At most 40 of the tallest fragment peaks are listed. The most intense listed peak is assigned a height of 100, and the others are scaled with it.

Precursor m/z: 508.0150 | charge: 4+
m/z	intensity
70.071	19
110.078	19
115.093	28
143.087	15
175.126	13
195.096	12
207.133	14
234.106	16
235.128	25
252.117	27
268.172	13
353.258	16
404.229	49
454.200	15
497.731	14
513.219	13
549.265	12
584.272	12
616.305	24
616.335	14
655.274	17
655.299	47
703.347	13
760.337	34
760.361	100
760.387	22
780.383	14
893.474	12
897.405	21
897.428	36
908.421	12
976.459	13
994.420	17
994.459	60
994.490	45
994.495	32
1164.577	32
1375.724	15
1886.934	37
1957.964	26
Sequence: AAGGHFNPLGLPHGSPDSAAR
Match probability: 0.99
Elemental formula: C88H133N29O27; Calculated monoisotopic mass: 2027.9926 Da; Share of listed intensity explained: 46%; Bonds covered: 10 of 20; Source protein: Hemocytin (MUC2, A0A6A4WC21); Protein's organism: Amphibalanus amphitrite; Precursor neutral mass: 2028.031 Da
Assignments:
- y4, 404.229
- y10(2+), 497.731
- y6, 616.305
- b7, 655.299
- y7, 703.347
- y8, 760.361
- y9, 897.428
- y10-H2O, 976.459
- y10, 994.459
- y12, 1164.577
- y19, 1886.934
- y20, 1957.964

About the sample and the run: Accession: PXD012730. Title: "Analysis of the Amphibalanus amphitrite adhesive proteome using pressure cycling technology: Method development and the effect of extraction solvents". Material from Amphibalanus amphitrite was analysed. The study develops a pressure cycling technology workflow for extracting and digesting proteins from acorn barnacle adhesive (gummy glue) for proteomics. It compares several extraction solvents under pressure (100% or 30% hexafluoroisopropanol, 8 M urea, 60% methanol and combinations), each in triplicate. Gummy glue peeled from barnacle baseplates; pressure-cycling extraction with various solvents, reduction/alkylation, pressure-assisted LysC then trypsin digestion, SPE desalting; C18 reversed-phase nanoLC-MS/MS on TripleTOF 5600+ with 140 min gradient. Sample conditions: material: adhesive (gummy glue). Digestion: trypsin. Acquisition was done on TripleTOF 5600.